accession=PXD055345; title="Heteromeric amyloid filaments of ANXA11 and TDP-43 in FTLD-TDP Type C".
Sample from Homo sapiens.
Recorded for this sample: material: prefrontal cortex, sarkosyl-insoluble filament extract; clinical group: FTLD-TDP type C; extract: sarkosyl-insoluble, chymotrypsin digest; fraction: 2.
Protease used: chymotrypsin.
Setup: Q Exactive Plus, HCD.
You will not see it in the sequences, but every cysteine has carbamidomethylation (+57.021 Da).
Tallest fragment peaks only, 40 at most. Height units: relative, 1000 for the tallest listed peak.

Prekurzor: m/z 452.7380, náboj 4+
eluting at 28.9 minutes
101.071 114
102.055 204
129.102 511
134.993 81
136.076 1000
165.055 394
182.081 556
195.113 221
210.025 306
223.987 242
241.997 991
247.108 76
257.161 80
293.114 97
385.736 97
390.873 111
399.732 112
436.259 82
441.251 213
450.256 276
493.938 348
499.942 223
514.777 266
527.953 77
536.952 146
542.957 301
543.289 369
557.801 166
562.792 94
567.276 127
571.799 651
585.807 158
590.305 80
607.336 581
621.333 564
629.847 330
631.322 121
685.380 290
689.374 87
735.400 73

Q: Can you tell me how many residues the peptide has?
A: 16 amino acid residues.

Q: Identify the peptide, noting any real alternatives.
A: GERRVTVTEGGVKQEY - 0.99

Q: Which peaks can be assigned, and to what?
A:
101.071,Q immonium
102.055,E immonium
136.076,Y immonium
182.081,y1+
257.161,int(KQ)
293.114,y2-H2O+
399.732,b7++
441.251,b8-H2O++
450.256,b8++
499.942,b14+++
514.777,b9++
542.957,b15+++
543.289,b10++
562.792,b11-H2O++
567.276,y4+
571.799,b11++
621.333,b12++
685.380,b13++

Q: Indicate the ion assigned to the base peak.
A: m/z 136.076 is identified as Y immonium, representing the immonium ion of tyrosine.

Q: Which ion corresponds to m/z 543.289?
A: It is b10++ at m/z 543.289: the first 10 residues (GERRVTVTEG), charge 2+.

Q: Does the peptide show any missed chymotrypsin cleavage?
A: There are none.

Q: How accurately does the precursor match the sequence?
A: Calc. m/z 452.7379, error +0.3 ppm.